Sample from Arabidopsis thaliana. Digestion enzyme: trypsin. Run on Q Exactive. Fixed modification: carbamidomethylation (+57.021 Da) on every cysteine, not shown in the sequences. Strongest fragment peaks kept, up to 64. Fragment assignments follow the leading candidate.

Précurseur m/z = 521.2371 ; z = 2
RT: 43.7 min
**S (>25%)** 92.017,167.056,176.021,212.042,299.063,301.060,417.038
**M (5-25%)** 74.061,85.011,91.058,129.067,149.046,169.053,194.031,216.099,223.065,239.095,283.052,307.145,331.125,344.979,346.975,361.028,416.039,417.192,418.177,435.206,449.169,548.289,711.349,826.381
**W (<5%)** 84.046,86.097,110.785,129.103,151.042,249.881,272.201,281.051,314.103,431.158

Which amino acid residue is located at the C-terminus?
Residue: lysine (K).

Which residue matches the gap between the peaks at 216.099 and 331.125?
Here the gap is 115.026, a match for aspartate (D) with its residue mass of 115.027.

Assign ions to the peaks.
307.145,y_2
435.206,y_3
548.289,y_4
711.349,y_5
826.381,y_6
216.099,b_2
331.125,b_3
129.103,y_1-H2O
417.192,y_3-H2O
418.177,y_3-NH3
314.103,b_3-NH3
74.061,a_1
84.046,immonium Q-NH3
86.097,immonium L/I

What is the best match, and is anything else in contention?
1. TNDYLQCK - 0.99

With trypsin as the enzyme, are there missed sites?
No site was missed.